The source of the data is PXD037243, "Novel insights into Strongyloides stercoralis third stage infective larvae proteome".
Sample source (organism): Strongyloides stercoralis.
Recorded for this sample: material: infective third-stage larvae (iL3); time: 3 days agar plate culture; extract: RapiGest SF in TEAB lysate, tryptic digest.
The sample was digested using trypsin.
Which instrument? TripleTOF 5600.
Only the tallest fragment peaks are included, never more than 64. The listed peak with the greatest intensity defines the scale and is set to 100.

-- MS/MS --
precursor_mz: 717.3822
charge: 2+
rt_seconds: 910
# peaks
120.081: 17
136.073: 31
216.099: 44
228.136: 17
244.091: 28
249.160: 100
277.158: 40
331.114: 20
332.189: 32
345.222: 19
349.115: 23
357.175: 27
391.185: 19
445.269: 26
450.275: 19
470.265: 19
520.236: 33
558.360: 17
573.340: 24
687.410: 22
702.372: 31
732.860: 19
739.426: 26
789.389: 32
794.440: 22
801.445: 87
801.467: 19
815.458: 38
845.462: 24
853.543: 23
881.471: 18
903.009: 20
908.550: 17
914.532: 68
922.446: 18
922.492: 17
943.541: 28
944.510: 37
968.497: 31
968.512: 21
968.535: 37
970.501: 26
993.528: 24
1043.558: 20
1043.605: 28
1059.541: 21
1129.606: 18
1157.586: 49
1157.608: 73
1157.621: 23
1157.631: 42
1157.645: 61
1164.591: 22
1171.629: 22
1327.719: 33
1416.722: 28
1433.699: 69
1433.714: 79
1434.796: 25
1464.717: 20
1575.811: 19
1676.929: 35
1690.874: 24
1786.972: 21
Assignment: YLNEINELINAK
Conf.: secure
Modifications: none | Chemical formula: C64H104N16O21 | Mass error: -4.4 ppm | Matched intensity: 26% | Bonds covered: 8 of 11 | Order not shown by the fragments: Y1-L2, N10-K12
Peak assignments:
* 136.073 = immonium Y
* 249.160 = a2
* 277.158 = b2
* 332.189 = y3
* 357.175 = int. LNE
* 445.269 = y4
* 520.236 = b4
* 558.360 = y5
* 687.410 = y6
* 801.445 = y7
* 914.532 = y8
* 1043.558 = y9
* 1157.621 = y10